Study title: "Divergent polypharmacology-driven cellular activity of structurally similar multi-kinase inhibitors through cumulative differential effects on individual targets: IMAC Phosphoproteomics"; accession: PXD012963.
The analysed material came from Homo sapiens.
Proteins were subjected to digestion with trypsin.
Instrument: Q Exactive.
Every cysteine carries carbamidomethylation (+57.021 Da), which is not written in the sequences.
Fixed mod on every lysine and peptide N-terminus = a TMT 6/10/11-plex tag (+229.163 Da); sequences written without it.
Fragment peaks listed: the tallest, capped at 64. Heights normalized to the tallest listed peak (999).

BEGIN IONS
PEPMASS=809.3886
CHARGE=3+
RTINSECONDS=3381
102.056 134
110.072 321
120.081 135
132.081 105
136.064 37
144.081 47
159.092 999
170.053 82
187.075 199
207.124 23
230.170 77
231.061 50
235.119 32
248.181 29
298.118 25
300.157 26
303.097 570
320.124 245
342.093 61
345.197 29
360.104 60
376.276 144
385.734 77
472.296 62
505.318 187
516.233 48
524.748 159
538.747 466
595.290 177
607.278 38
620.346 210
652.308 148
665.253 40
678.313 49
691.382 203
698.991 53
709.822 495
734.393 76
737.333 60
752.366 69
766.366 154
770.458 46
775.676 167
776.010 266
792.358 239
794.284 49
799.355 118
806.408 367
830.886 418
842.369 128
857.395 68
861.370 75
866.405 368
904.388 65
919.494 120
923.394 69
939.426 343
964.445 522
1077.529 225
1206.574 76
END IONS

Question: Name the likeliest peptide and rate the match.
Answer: EIFDDDLEDDALDADEK
How sure: 99%
Also possible: none in contention

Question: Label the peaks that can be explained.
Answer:
ion	m/z
imm(E)	102.056
imm(F)	120.081
tag ion	230.170
internal DAL	300.157
internal EDD-H2O	342.093
internal EDD	360.104
y1	376.276
b2	472.296
y2	505.318
y3	620.346
y4	691.382
b4	734.393
y5	806.408
y6	919.494
b6	964.445
b7	1077.529
b8	1206.574

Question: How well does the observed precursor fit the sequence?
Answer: Error in ppm: +0.6 (calculated m/z 809.3881).

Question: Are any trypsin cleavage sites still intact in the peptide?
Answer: The peptide contains none.

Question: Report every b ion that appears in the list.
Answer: b2, b4, b6, b7 and b8.

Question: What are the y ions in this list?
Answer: y1, y2, y3, y4, y5 and y6.